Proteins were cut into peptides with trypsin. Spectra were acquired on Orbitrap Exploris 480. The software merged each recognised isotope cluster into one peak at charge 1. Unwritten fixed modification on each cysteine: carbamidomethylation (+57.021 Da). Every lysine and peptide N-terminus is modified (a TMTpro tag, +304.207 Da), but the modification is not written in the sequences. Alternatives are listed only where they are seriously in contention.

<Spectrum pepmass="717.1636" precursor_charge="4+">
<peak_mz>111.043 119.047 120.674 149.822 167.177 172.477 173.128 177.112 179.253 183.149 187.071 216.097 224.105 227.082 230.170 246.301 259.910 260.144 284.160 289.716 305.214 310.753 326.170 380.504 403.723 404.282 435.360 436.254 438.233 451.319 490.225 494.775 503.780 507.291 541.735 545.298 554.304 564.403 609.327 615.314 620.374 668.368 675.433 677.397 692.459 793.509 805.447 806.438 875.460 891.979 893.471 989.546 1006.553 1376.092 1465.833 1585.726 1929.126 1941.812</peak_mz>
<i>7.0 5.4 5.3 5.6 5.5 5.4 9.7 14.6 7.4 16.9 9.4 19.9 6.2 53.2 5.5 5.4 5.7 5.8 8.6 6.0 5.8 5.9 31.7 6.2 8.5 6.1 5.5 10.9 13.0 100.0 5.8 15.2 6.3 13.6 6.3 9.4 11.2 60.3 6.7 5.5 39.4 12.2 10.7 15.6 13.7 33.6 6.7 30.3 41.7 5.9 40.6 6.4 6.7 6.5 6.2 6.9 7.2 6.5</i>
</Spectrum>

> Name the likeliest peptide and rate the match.
1) MAIGESITNIAAAPIDSLTQLK, probability 0.99

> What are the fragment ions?
  451.319 y1
  564.403 y2
  692.459 y3
  793.509 y4
  436.254 b1
  507.291 b2
  620.374 b3
  677.397 b4
  806.438 b5
  893.471 b6
  1006.553 b7
  675.433 y3-NH3
  875.460 b6-H2O
  187.071 int GE
  216.097 int TN
  326.170 int PID
  305.214 whole tag

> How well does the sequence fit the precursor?
+2.6 ppm, based on a calculated m/z of 717.1617.

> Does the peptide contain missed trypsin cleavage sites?
No missed sites.

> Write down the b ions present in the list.
b1, b2, b3, b4, b5, b6 and b7.